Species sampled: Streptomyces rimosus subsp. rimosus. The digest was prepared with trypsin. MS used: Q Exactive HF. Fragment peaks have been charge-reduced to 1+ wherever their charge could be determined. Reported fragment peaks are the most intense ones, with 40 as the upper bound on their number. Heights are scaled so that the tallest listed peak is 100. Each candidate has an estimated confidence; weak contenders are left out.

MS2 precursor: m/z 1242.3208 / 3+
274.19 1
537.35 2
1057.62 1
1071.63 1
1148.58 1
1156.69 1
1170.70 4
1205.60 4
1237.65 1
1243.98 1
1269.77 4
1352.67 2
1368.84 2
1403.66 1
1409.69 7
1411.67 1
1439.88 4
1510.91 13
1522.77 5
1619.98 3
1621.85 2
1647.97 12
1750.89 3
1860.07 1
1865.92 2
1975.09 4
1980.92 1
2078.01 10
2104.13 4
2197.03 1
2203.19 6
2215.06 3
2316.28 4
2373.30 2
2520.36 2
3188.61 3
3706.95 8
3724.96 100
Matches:
#1 LPAVRPPSGPVVVVAAHPDDEVLGFGGTMAQLSGEVR, 99%
Mods: none | Explained intensity: 93% | Cleavages seen: 18 of 36 | From protein: 1D-myo-inositol 2-acetamido-2-deoxy-alpha-D-glucopyranoside deacetylase (mshB1, A0ABY3YSR4) | Protein positions: 33-69 | Neutral mass: 3723.941 Da | Order not fixed by the main ion series: L1-R5, P6-V11, G27-E35, V36-R37
Peak annotations:
3724.96,p
1510.91,b16
1647.97,b17
2078.01,y20
1409.69,y14
2203.19,b22
1522.77,y15
2104.13,b21
1269.77,b13
2316.28,b23
1205.60,y12
1170.70,b12
1975.09,b20
1439.88,b15
1619.98,a17
1750.89,y17
2215.06,y21
3188.61,y32
1368.84,b14
2520.36,b25
537.35,b5
2373.30,b24
1865.92,y18
1352.67,y13
1621.85,y16
274.19,y2
1860.07,b19
2197.03,y21-H2O
1148.58,y11
1980.92,y19
1071.63,b11